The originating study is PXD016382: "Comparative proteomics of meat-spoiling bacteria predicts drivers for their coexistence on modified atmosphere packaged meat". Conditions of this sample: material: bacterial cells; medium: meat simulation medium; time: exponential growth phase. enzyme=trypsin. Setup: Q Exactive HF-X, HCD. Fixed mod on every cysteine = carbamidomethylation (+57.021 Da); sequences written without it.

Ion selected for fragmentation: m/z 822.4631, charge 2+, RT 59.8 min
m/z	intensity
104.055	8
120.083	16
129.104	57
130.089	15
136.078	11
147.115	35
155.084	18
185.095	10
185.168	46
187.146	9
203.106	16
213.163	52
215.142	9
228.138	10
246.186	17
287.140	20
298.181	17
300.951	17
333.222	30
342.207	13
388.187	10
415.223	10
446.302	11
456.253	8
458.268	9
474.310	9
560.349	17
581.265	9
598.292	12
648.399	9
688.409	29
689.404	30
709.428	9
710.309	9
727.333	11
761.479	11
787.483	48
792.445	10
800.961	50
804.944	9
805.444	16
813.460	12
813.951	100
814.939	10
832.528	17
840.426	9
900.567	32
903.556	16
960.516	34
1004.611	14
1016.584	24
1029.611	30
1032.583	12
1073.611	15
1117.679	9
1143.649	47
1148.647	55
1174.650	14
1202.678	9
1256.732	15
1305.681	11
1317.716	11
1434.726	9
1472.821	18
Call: (carb)-KDTLNEIVQNLSVK - probable / K(carb)DTLNEIVQNLSVK - unlikely
Same sequence; the site is what is uncertain.
PTMs: carbamylation on the N-terminus | Formula: C70H122N20O25 | Theoretical neutral mass: 1642.8890 Da | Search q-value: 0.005 | Source protein: Chaperone protein DnaK (dnaK, A0A1D2KP24) | Location: 558-571 | Organism: Brochothrix thermosphacta | Precursor neutral mass: 1642.912 Da
Explained peaks (top candidate):
| m/z | ion |
|---|---|
| 129.104 | y(1)-H2O |
| 130.089 | y(1)-NH3 |
| 147.115 | y(1) |
| 246.186 | y(2) |
| 287.140 | b(2) |
| 333.222 | y(3) |
| 342.207 | int(EIV) |
| 388.187 | b(3) |
| 446.302 | y(4) |
| 456.253 | int(NEIV) |
| 560.349 | y(5) |
| 598.292 | b(5)-NH3 |
| 688.409 | y(6) |
| 727.333 | b(6)-NH3 |
| 787.483 | y(7) |
| 813.460 | precursor-H2O++ |
| 813.951 | precursor-NH3++ |
| 840.426 | b(7)-NH3 |
| 900.567 | y(8) |
| 1029.611 | y(9) |
| 1143.649 | y(10) |
| 1256.732 | y(11) |
| 1472.821 | y(13) |